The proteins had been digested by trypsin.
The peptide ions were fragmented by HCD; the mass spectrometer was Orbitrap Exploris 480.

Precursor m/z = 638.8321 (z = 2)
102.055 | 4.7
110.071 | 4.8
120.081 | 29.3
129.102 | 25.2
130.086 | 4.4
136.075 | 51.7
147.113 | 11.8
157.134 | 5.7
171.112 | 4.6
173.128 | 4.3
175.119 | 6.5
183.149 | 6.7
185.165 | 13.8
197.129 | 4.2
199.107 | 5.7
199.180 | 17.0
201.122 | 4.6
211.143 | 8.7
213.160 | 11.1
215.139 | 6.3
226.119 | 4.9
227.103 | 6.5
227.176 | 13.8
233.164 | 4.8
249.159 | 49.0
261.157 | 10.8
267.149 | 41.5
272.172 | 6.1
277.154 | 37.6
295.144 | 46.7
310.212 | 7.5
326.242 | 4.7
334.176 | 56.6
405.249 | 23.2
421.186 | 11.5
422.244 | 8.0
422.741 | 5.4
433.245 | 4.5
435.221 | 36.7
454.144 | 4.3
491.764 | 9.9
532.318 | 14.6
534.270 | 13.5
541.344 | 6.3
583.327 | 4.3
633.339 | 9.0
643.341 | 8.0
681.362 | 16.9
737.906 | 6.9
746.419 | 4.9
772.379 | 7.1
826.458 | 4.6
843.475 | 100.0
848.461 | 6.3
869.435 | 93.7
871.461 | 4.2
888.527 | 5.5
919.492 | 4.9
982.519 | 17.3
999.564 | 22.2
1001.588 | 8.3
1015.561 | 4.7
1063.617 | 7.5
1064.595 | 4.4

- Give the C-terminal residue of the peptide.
  Arginine (R).

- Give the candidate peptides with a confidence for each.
  FFLPEEEIPR
Confidence: almost certain

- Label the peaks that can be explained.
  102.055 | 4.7 imm(E)
110.071 | 4.8 n/a
120.081 | 29.3 imm(F)
129.102 | 25.2 n/a
130.086 | 4.4 n/a
136.075 | 51.7 n/a
147.113 | 11.8 n/a
157.134 | 5.7 n/a
171.112 | 4.6 n/a
173.128 | 4.3 n/a
175.119 | 6.5 y1
183.149 | 6.7 n/a
185.165 | 13.8 n/a
197.129 | 4.2 n/a
199.107 | 5.7 n/a
199.180 | 17.0 n/a
201.122 | 4.6 n/a
211.143 | 8.7 n/a
213.160 | 11.1 n/a
215.139 | 6.3 n/a
226.119 | 4.9 n/a
227.103 | 6.5 n/a
227.176 | 13.8 n/a
233.164 | 4.8 n/a
249.159 | 49.0 n/a
261.157 | 10.8 n/a
267.149 | 41.5 a2
272.172 | 6.1 y2
277.154 | 37.6 n/a
295.144 | 46.7 b2
310.212 | 7.5 n/a
326.242 | 4.7 n/a
334.176 | 56.6 n/a
405.249 | 23.2 n/a
421.186 | 11.5 n/a
422.244 | 8.0 n/a
422.741 | 5.4 n/a
433.245 | 4.5 n/a
435.221 | 36.7 y7++
454.144 | 4.3 n/a
491.764 | 9.9 y8++
532.318 | 14.6 n/a
534.270 | 13.5 n/a
541.344 | 6.3 n/a
583.327 | 4.3 n/a
633.339 | 9.0 n/a
643.341 | 8.0 y5
681.362 | 16.9 n/a
737.906 | 6.9 n/a
746.419 | 4.9 n/a
772.379 | 7.1 y6
826.458 | 4.6 n/a
843.475 | 100.0 n/a
848.461 | 6.3 n/a
869.435 | 93.7 y7
871.461 | 4.2 n/a
888.527 | 5.5 n/a
919.492 | 4.9 n/a
982.519 | 17.3 y8
999.564 | 22.2 n/a
1001.588 | 8.3 n/a
1015.561 | 4.7 n/a
1063.617 | 7.5 n/a
1064.595 | 4.4 n/a
Another precursor seems to contribute: YLGVPLVLC[Carbamidomethyl]NK/2 at m/z 638.36, with y1 147.11, y2 261.16, b2 277.15, b3 334.18, y3 421.19, b4 433.25, y4 534.27, y5 633.34, y6 746.42, y7 843.48, y9 999.56, b9 1015.56